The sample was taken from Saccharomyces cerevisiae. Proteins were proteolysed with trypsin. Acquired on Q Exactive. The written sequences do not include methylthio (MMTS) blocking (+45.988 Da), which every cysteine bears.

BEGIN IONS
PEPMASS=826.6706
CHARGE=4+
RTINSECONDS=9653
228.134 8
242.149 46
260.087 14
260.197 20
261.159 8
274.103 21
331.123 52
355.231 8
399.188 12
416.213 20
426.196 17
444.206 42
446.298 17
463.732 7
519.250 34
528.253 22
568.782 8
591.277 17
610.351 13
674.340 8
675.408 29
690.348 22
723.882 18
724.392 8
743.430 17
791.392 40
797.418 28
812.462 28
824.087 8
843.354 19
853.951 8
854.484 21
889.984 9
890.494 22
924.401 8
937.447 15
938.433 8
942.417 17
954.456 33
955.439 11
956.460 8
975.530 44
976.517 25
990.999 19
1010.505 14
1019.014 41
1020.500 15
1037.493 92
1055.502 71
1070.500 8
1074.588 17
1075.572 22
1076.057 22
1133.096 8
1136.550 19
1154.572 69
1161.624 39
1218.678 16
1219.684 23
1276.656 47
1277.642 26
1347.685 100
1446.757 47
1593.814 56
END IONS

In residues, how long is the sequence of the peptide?
It has 30 residues.

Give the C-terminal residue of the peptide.
K, lysine.

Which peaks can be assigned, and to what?
ion	m/z
int. GSD	260.09
y2	260.20
int. IF	261.16
int. SDA	274.10
int. GSDA	331.12
int. TQSV	416.21
y4	446.30
b9-H2O++	519.25
b9++	528.25
b10-H2O++	568.78
y12++	674.34
y6	675.41
y13++	723.88
b7	791.39
y14++	797.42
y7	812.46
y15++	853.95
b8	954.46
y8	975.53
y19-NH3++	1010.51
y19++	1019.01
b9-H2O	1037.49
b9	1055.50
y9	1074.59
y20++	1075.57
b10-H2O	1136.55
b10	1154.57
y10	1161.62
y11	1276.66
y12	1347.69
y13	1446.76
y14	1593.81

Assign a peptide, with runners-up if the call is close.
- LVDKGDYYTVIGSDAIFVADSVYHTQSVLK: 0.90

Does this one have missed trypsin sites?
1 in total, after K4.

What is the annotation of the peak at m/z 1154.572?
Ion: b10. m/z: 1154.572. Corresponds to the first 10 residues (LVDKGDYYTV), charge 1+.

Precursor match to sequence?
The error is -5.4 ppm, given a calculated m/z of 826.6750.